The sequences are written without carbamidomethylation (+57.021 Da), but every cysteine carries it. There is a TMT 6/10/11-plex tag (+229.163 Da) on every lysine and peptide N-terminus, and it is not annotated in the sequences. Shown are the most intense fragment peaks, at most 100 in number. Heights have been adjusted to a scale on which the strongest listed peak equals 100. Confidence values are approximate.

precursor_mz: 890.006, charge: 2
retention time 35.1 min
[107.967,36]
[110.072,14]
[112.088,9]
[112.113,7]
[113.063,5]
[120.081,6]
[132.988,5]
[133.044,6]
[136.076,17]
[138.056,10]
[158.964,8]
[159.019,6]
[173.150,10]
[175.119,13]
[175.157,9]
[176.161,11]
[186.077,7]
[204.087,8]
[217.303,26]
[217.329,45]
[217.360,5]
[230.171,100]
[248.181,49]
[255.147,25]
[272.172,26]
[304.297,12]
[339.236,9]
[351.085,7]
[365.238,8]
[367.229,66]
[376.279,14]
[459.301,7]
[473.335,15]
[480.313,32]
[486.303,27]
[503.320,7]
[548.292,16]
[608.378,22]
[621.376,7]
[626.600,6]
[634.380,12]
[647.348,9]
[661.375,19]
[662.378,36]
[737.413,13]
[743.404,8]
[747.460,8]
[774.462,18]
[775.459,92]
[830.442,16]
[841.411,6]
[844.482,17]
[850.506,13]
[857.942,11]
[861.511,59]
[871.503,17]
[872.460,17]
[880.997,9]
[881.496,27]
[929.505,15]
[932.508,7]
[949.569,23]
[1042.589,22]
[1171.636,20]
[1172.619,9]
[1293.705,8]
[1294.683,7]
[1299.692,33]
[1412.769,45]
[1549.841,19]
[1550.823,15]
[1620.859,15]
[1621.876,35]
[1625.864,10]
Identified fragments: [(230.17, "tag ion"), (367.23, "b1"), (1412.77, "y12"), (1299.69, "y11"), (480.31, "b2"), (486.30, "y4"), (881.50, "parent-17^2"), (272.17, "y2"), (255.15, "y2-17"), (949.57, "b6"), (1042.59, "y9"), (608.38, "b3"), (1171.64, "y10"), (830.44, "y7"), (929.51, "y8"), (110.07, "immonium H"), (175.12, "y1"), (850.51, "b5"), (737.41, "b4"), (881.00, "parent-18^2"), (647.35, "b9^2"), (339.24, "a1"), (112.09, "immonium R-17"), (743.40, "y6"), (1293.71, "b9")]
Ranked matches:
* HLQELVSQETLPR	very strong, 99%
Modified residues: only the fixed ones
Elemental formula: C75[13C]4H132N21[15N]O24
Theoretical neutral mass: 1777.9889 Da
Intensity explained: 43%
Cleavages seen: 10 of 12

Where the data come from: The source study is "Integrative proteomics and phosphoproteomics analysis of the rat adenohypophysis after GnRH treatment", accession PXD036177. Source species: Rattus norvegicus. Recorded for this sample: material: adenohypophysis; multiplexed conditions: negative control and GnRH (gonadorelin) treated. Proteolytic enzyme: trypsin. Setup: Q Exactive HF, HCD.